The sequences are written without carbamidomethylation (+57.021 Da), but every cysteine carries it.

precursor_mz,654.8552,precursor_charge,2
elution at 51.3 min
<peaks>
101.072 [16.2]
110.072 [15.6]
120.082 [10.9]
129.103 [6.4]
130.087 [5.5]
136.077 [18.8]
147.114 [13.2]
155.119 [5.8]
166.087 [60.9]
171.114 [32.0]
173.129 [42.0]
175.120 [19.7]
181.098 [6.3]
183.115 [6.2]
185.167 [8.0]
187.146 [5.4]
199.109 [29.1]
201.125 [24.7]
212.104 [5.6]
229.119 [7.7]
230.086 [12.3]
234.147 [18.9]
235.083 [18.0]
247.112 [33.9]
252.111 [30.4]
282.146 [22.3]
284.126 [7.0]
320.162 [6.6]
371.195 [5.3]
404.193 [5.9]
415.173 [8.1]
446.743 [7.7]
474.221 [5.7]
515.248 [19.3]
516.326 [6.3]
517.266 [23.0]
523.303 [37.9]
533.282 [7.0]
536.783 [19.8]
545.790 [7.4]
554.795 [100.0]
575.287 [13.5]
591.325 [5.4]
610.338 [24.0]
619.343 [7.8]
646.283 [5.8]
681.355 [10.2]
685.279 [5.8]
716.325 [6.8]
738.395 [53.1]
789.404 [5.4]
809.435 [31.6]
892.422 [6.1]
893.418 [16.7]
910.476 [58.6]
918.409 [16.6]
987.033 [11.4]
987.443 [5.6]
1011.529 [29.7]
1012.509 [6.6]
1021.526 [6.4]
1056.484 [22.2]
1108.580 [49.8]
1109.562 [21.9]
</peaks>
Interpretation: TVPTTAGASPGPPR
Confidence: confident
Modifications: none
Chemical formula: C56H93N17O19
Monoisotopic mass: 1307.6834 Da
Precursor mass error: +9.5 ppm
Explained intensity: 49%
Bond coverage: 8 of 13
Species: Homo sapiens
Measured neutral mass: 1307.696 Da
Residues the ladder does not order: T1-V2, G7-A8, P10-P13
Fragment annotation: 171.114 internal-PT-CO | 173.129 a2 | 175.120 y1 | 181.098 internal-PT-H2O | 183.115 b2-H2O | 199.109 internal-PT | 201.125 b2 | 371.195 internal-PTTA | 446.743 y10-H2O^2 | 523.303 y5 | 545.790 y12-H2O^2 | 554.795 y12^2 | 610.338 y6 | 681.355 b8-H2O | 738.395 y8 | 809.435 y9 | 910.476 y10 | 1011.529 y11 | 1108.580 y12

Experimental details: In terms of species, the sample is from Homo sapiens. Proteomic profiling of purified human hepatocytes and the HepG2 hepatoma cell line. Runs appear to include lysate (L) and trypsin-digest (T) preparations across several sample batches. Dissociation method: HCD.